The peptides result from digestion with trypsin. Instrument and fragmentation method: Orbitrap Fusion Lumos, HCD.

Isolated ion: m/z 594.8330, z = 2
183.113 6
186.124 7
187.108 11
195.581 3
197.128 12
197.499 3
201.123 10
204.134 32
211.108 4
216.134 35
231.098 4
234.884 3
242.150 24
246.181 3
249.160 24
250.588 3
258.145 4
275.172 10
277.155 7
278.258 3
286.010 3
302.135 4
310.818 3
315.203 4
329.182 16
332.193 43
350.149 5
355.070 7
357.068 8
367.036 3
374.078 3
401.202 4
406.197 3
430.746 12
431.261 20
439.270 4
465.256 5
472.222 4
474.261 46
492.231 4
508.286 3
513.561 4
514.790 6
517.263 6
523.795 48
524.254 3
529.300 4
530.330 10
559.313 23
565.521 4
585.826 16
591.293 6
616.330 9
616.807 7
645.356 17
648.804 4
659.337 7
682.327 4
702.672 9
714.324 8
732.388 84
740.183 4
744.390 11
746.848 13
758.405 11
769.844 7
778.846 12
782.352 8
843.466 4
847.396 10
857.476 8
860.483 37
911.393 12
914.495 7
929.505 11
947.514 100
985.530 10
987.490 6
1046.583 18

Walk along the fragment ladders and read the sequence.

The precursor has m/z 594.8330 and charge 2+, which gives a neutral mass of 1187.651 Da.

Series: y; read from: C-terminus; start: water plus a proton (19.018):
y2 204.134: +185.116 = a gap that fits G + K (order open)
y3 275.172: +71.038 = A
y4 332.193: +57.021 = G
y5 431.261: +99.068 = V
y6 530.330: +99.069 = V
y7 645.356: +115.026 = D
y8 732.388: +87.032 = S
y9 860.483: +128.095 = K
y10 947.514: +87.031 = S
y11 1046.583: +99.069 = V
Gap from the last y ion to MH+: 142.08 = a gap consistent with A + A

b ladder, starting at 1.007 for a proton, read from the N-terminus:
b 242.150: +241.143 = a gap that fits L/I + Q (order open)
b 329.182: +87.032 = S
b 659.337: +330.155 = residues left unassigned
b 758.405: +99.068 = V
b 857.476: +99.071 = V
b 914.495: +57.019 = G
b 985.530: +71.035 = A
Final b -> MH+ less water: 185.12 = a gap that fits G + K (order open)

What the steps support is [142.08 Da]VSKSDVVGA[185.116 Da]; they leave the rest open.

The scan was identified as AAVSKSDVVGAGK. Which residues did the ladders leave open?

The gap of 142.08 is AA, calculated 142.074.
The gap of 185.116 is GK, calculated 185.116.
Calculated mass 1187.651 Da; observed 1187.651 Da.

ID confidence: 99%
Peak assignments: 204.134 -> y2, 275.172 -> y3, 332.193 -> y4, 431.261 -> y5, 530.330 -> y6, 645.356 -> y7, 732.388 -> y8, 860.483 -> y9, 430.746 -> y9 2+, 947.514 -> y10, 474.261 -> y10 2+, 1046.583 -> y11, 523.795 -> y11 2+, 559.313 -> y12 2+, 242.150 -> b3, 329.182 -> b4, 659.337 -> b7, 758.405 -> b8, 857.476 -> b9, 914.495 -> b10, 985.530 -> b11, 186.124 -> y2-H2O, 187.108 -> y2-NH3, 258.145 -> y3-NH3, 929.505 -> y10-H2O, 465.256 -> y10-H2O 2+, 514.790 -> y11-H2O 2+, 439.270 -> b5-H2O, 585.826 -> parent-H2O 2+, 216.134 -> internal SK, 302.135 -> internal SDV, 315.203 -> internal VSK, 401.202 -> internal SDVV